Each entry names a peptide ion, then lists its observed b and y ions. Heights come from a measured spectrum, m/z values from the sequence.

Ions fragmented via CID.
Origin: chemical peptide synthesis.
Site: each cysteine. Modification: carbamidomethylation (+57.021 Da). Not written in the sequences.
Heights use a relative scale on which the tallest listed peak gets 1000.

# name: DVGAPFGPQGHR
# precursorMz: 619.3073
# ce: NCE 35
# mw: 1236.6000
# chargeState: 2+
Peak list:
215.103(60) b2;
272.124(190) b3;
312.178(20) y2;
326.170(20) y6(2+);
343.161(130) b4;
369.199(40) y3;
399.704(20) y7(2+);
448.230(1000) y8(2+);
483.749(100) y9(2+);
512.260(330) y10(2+);
561.794(340) y11(2+);
587.282(70) b6;
594.311(110) y5;
644.304(20) b7;
651.332(250) y6;
798.401(70) y7;
895.453(880) y8;
966.490(10) y9;
1023.512(50) y10;
1063.496(30) b11
END

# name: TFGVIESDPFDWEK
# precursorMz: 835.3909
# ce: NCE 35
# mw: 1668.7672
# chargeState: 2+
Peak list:
249.123(40) b2;
276.155(20) y2;
306.145(120) b3;
405.213(160) b4;
462.235(80) y3;
518.297(120) b5;
577.262(50) y4;
633.288(30) y10(2+);
647.340(90) b6;
711.333(60) y12(2+);
724.330(20) y5;
734.372(60) b7;
784.867(30) y13(2+);
821.383(430) y6;
849.399(130) b8;
936.410(310) y7;
1023.442(470) y8;
1093.520(30) b10;
1152.484(720) y9;
1208.547(100) b11;
1265.568(1000) y10;
1364.637(40) y11;
1394.626(80) b12;
1421.658(190) y12;
1523.669(60) b13
END

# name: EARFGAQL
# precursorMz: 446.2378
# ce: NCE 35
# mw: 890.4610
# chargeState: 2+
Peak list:
132.102(130) y1;
201.087(20) b2;
260.160(130) y2;
316.661(150) b6(2+);
331.198(50) y3;
357.188(120) b3;
380.690(1000) b7(2+);
381.716(20) y7(2+);
388.219(30) y4;
504.257(30) b4;
535.287(90) y5;
561.278(30) b5;
632.315(150) b6;
691.389(50) y6;
760.374(340) b7
END

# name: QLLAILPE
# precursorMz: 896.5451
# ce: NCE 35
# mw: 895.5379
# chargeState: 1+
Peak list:
355.234(40) b3;
358.197(20) y3;
426.271(80) b4;
539.355(300) b5;
652.439(1000) b6;
655.403(20) y6;
749.492(20) b7
END

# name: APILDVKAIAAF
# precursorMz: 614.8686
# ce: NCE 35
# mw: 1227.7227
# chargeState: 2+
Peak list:
237.123(231) y2;
282.181(192) b3;
308.160(192) y3;
369.231(77) b7(2+);
395.265(308) b4;
421.245(77) y4;
461.292(77) b9(2+);
474.282(77) y9(2+);
492.282(115) y5;
496.811(269) b10(2+);
510.292(654) b5;
530.824(115) y10(2+);
532.329(808) b11(2+);
579.350(423) y11(2+);
620.377(115) y6;
719.445(385) y7;
737.456(269) b7;
808.493(192) b8;
834.472(1000) y8;
921.577(885) b9;
947.556(808) y9;
992.614(692) b10;
1060.640(269) y10;
1063.651(539) b11
END

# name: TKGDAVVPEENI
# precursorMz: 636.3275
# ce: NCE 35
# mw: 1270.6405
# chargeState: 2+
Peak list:
246.145(10) y2;
570.780(70) b11(2+);
572.304(210) b6;
601.283(1000) y5;
671.372(960) b7;
700.351(200) y6;
897.468(20) b9;
1026.510(40) b10;
1042.505(10) y10
END

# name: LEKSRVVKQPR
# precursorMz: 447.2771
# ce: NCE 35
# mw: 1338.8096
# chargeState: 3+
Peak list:
175.119(20) y1;
243.134(100) b2;
272.172(50) y2;
307.685(30) b5(2+);
314.200(10) y5(2+);
357.219(20) b6(2+);
363.735(20) y6(2+);
371.229(20) b3;
400.230(50) y3;
406.753(40) b7(2+);
441.785(120) y7(2+);
470.801(40) b8(2+);
485.301(320) y8(2+);
528.325(110) y4;
534.830(70) b9(2+);
549.349(1000) y9(2+);
583.356(30) b10(2+);
614.362(710) b5;
627.394(20) y5;
726.462(10) y6;
812.499(10) b7
END

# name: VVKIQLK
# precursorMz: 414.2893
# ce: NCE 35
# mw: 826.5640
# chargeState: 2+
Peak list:
147.113(20) y1;
199.144(150) b2;
260.197(30) y2;
315.221(380) y5(2+);
327.239(10) b3;
364.755(170) y6(2+);
388.255(40) y3;
440.323(40) b4;
501.340(290) y4;
568.382(20) b5;
629.434(1000) y5;
681.466(70) b6;
728.503(70) y6
END

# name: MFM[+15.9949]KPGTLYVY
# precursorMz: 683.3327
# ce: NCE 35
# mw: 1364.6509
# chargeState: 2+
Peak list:
279.116(60) b2;
281.150(150) y2;
426.152(220) b3;
444.213(50) y3;
461.730(10) b8(2+);
543.262(440) b9(2+);
544.278(70) y9(2+);
554.247(220) b4;
557.297(30) y4;
592.796(1000) b10(2+);
617.812(140) y10(2+);
651.299(100) b5;
708.321(20) b6;
809.368(100) b7;
812.419(310) y7;
922.453(210) b8;
940.514(200) y8;
1085.516(380) b9;
1087.549(240) y9;
1184.584(70) b10;
1234.618(20) y10
END

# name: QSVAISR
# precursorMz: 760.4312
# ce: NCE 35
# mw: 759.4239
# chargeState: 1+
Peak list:
216.098(18) b2;
262.151(70) y2;
315.166(438) b3;
375.235(263) y3;
386.203(1000) b4;
446.272(438) y4;
499.287(368) b5;
545.341(526) y5;
586.320(404) b6;
632.373(351) y6
END

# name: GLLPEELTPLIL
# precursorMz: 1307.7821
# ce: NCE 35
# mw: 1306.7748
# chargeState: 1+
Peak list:
455.323(40) y4;
556.370(50) y5;
639.335(20) b6;
752.419(40) b7;
853.467(480) b8;
950.519(170) b9;
1024.593(150) y9;
1063.603(310) b10;
1137.677(30) y10;
1176.688(1000) b11
END

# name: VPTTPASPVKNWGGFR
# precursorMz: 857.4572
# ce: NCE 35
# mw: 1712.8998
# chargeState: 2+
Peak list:
298.176(20) b3;
322.187(10) y2;
379.209(30) y3;
399.224(71) b4;
436.230(40) y4;
482.262(20) y8(2+);
489.785(30) b10(2+);
496.277(30) b5;
530.788(51) y9(2+);
546.806(30) b11(2+);
567.314(40) b6;
574.304(91) y10(2+);
609.823(30) y11(2+);
622.310(101) y5;
639.846(10) b12(2+);
654.346(111) b7;
658.349(758) y12(2+);
668.356(30) b13(2+);
696.867(40) b14(2+);
708.873(333) y13(2+);
736.353(182) y6;
751.398(101) b8;
759.397(242) y14(2+);
770.401(51) b15(2+);
807.923(828) y15(2+);
864.448(91) y7;
963.516(30) y8;
978.562(71) b10;
1060.569(556) y9;
1092.605(10) b11;
1147.601(202) y10;
1218.638(91) y11;
1278.684(30) b12;
1315.691(1000) y12;
1335.706(10) b13;
1416.738(91) y13;
1517.786(111) y14;
1539.795(30) b15;
1614.839(20) y15
END

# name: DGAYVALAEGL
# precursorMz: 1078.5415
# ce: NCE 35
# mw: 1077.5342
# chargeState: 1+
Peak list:
502.287(50) y5;
506.225(30) b5;
573.324(80) y6;
577.262(70) b6;
672.393(120) y7;
690.346(280) b7;
761.383(430) b8;
835.456(30) y8;
890.425(1000) b9;
906.493(10) y9;
947.447(800) b10
END